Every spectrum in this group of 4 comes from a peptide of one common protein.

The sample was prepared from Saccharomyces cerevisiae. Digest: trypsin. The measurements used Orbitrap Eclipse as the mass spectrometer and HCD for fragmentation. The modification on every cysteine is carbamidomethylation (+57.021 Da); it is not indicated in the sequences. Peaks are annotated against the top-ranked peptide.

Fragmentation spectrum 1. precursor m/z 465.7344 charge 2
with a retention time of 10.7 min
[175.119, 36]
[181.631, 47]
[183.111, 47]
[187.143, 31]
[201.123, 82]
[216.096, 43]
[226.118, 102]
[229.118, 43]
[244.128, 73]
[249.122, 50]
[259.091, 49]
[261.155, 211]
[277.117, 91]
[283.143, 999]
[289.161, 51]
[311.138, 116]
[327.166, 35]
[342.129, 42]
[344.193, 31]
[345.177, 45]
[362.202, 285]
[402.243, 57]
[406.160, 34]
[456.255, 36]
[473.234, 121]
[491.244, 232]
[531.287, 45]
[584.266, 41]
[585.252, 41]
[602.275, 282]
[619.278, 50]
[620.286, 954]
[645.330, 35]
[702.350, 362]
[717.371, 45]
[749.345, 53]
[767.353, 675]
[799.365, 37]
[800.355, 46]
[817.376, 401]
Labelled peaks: 175.119 (y1) | 289.161 (y2) | 402.243 (y3) | 531.287 (y4) | 645.330 (y5) | 702.350 (y6) | 817.376 (y7) | 229.118 (b2) | 799.365 (y7-H2O) | 800.355 (y7-NH3) | 201.123 (a2)
Proposed peptide: IDGNEINR, probability 99%

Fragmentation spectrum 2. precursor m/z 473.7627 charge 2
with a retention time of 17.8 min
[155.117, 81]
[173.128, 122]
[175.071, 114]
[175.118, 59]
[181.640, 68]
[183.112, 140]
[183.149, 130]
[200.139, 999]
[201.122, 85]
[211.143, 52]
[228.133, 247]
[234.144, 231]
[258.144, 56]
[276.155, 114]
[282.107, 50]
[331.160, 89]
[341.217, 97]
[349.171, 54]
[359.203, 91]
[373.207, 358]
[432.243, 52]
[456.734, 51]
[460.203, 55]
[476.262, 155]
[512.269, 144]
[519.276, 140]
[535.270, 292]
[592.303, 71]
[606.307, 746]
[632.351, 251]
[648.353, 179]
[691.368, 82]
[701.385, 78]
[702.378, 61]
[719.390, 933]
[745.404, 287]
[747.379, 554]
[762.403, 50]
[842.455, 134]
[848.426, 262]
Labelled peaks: 276.155 (y2) | 432.243 (y4) | 519.276 (y5) | 606.307 (y6) | 719.390 (y7) | 228.133 (b2) | 341.217 (b3) | 258.144 (y2-H2O) | 701.385 (y7-H2O) | 200.139 (a2) | 173.128 (IS-CO internal) | 175.071 (SS internal) | 183.112 (IS-H2O internal) | 201.122 (IS internal) | 331.160 (SSGV internal)
Proposed peptide: NLISSGVEK, probability 99%
Apparently also in the isolation window: DSPLSVDSK, 2+, precursor 474.24. Ions: 234.144 (y2) | 349.171 (y3) | 535.270 (y5) | 648.353 (y6) | 745.404 (y7)

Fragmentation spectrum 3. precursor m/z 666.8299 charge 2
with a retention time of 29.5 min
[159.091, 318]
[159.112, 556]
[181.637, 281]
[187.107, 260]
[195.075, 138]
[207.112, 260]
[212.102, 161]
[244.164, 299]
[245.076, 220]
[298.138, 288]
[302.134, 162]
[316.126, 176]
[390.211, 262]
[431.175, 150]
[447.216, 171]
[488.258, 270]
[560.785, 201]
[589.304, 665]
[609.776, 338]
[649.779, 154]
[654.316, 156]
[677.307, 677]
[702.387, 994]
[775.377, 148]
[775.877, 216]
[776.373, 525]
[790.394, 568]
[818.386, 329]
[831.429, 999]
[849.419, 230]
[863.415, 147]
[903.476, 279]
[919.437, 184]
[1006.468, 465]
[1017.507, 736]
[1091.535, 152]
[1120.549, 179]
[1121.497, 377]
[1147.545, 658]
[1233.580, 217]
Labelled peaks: 488.258 (y4) | 589.304 (y5) | 702.387 (y6) | 831.429 (y7) | 1017.507 (y8) | 1233.580 (y10) | 187.107 (b2) | 298.138 (b3-H2O) | 159.112 (a2) | 159.091 (immonium W)
Proposed peptide: VSEWELTNQAR, probability 99%

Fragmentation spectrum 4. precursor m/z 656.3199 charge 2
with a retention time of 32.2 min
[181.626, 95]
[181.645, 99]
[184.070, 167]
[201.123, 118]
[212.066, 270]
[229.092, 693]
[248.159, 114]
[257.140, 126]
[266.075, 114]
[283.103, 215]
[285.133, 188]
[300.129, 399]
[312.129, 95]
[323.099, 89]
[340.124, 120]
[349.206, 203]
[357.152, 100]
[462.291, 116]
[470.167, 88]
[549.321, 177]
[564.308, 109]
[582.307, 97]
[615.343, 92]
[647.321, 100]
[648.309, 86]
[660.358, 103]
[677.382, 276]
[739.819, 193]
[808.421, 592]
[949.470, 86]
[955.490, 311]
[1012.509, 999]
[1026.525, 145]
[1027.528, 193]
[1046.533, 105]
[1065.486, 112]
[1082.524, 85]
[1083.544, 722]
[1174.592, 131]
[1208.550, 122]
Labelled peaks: 248.159 (y2) | 349.206 (y3) | 462.291 (y4) | 549.321 (y5) | 677.382 (y6) | 808.421 (y7) | 955.490 (y8) | 1012.509 (y9) | 1083.544 (y10) | 229.092 (b2) | 300.129 (b3) | 357.152 (b4) | 660.358 (y6-NH3) | 212.066 (b2-NH3) | 283.103 (b3-NH3) | 340.124 (b4-NH3) | 647.321 (p-H2O++) | 201.123 (SL internal)
Proposed peptide: NNAGFMQSLTTK, probability 99%

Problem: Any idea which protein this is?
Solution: Intermembrane lipid transfer protein VPS13 (VPS13, Q07878).